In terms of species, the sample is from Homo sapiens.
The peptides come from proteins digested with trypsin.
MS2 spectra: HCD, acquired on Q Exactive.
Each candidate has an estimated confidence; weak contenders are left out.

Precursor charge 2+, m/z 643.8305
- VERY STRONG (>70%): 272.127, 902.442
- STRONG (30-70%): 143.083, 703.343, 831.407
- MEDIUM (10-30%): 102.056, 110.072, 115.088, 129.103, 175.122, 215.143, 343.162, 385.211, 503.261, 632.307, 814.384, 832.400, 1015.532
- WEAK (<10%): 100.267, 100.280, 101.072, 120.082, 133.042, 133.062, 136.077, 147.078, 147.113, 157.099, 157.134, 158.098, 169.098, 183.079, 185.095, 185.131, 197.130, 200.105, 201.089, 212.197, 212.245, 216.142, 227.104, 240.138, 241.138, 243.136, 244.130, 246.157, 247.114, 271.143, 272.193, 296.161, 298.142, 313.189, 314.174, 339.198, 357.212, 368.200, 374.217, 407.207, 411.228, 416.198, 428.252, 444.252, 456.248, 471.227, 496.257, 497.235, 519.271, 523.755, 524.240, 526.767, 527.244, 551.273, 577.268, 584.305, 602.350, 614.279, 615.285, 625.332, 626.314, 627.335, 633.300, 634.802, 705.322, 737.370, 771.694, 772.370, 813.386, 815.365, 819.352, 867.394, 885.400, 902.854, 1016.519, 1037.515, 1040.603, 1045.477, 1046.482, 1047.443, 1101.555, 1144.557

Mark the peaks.
175.122 [y1 +R], 246.157 [y2 +A], 374.217 [y3 +Q], 503.261 [y4 +E], 632.307 [y5 +E], 703.343 [y6 +A], 831.407 [y7 +Q], 416.198 [y7²⁺], 902.442 [y8 +A], 1015.532 [y9 +I], 1144.557 [y10 +E], 143.083 [b2 +AA], 272.127 [b3 +E], 385.211 [b4 +I], 456.248 [b5 +A], 584.305 [b6 +Q], 615.285 [y5-NH3], 343.162 [y6-H2O²⁺], 813.386 [y7-H2O], 814.384 [y7-NH3], 407.207 [y7-H2O²⁺], 885.400 [y8-NH3], 115.088 [a2], 244.130 [a3], 428.252 [a5], 157.134 [internal IA-CO], 183.079 [internal AE-H2O], 185.131 [internal IA], 200.105 [internal AQ], 201.089 [internal AE], 215.143 [internal EI-CO], 243.136 [internal EI], 271.143 [internal AQA], 296.161 [internal AEI-H2O], 313.189 [internal IAQ], 314.174 [internal AEI], 101.072 [imm(Q)], 102.056 [imm(E)]

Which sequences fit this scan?
AAEIAQAEEQAR, 0.99

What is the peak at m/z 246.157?
The annotation at m/z 246.157 is y2, which stands for the last 2 residues (AR), charge 1+.

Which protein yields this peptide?
SWI/SNF-related matrix-associated actin-dependent regulator of chromatin subfamily E member 1 (SMARCE1, Q969G3), residues 286 to 297.

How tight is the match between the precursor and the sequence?
Calculated m/z 643.8204 implies an error of +15.7 ppm.